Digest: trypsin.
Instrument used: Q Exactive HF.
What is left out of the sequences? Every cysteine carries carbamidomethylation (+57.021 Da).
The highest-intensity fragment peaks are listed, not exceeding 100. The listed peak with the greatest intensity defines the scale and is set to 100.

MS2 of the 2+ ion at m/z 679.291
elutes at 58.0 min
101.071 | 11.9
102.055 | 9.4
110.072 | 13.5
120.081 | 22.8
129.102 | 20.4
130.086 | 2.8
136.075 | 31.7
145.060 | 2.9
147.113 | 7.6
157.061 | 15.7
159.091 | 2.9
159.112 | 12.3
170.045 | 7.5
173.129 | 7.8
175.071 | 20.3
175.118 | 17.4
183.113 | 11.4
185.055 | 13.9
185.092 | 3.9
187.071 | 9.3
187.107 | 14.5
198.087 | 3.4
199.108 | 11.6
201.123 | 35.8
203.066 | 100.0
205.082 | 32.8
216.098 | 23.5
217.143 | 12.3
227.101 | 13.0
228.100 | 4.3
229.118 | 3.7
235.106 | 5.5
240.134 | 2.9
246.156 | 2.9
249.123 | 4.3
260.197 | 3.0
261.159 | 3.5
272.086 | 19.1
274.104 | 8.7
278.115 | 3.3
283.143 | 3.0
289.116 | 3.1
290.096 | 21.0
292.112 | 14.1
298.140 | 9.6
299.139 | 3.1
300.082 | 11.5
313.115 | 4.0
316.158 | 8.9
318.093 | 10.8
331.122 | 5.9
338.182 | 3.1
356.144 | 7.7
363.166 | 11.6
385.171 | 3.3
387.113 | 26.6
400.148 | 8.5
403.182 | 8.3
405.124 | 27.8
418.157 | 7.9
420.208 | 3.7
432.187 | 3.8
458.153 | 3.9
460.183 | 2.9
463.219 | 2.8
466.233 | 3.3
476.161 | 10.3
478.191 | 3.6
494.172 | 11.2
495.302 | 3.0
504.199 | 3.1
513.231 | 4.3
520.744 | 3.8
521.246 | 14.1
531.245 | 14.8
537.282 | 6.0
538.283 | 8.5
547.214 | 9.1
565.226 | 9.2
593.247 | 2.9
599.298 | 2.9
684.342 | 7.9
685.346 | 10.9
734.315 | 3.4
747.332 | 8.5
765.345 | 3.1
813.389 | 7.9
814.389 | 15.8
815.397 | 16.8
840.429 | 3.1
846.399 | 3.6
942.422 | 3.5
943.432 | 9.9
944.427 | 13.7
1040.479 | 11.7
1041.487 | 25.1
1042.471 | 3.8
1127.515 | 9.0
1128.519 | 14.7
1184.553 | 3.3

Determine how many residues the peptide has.
13 residues in total.

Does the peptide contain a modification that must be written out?
The answer is no.

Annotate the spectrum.
205.08 → y2 +DA
292.11 → y3 +S
494.17 → y5 +SD
593.25 → y6 +V
201.12 → b2 +LS
403.18 → b4 +DS
531.25 → b5 +Q
765.35 → b7 +FS
187.07 → y2-H2O
274.10 → y3-H2O
476.16 → y5-H2O
183.11 → b2-H2O
298.14 → b3-H2O
385.17 → b4-H2O
513.23 → b5-H2O
747.33 → b7-H2O
846.40 → b8-H2O
173.13 → a2
272.09 → internal SDS-H2O
290.10 → internal SDS
300.08 → internal DSD-H2O
318.09 → internal DSD
363.17 → internal SQF
405.12 → internal SDSD
418.16 → internal SDSQ
478.19 → internal DSQF
101.07 → imm(Q)
120.08 → imm(F)

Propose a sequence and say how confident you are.
LSDSQFSVSDSDA
Assignment confidence: very strong

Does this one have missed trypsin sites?
No, none.

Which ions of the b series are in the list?
b2, b4, b5 and b7.

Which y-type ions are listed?
y2, y3, y5 and y6.

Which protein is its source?
Lipoprotein (IGS65_006560, A0AAX1K0W3), residues 245 to 257.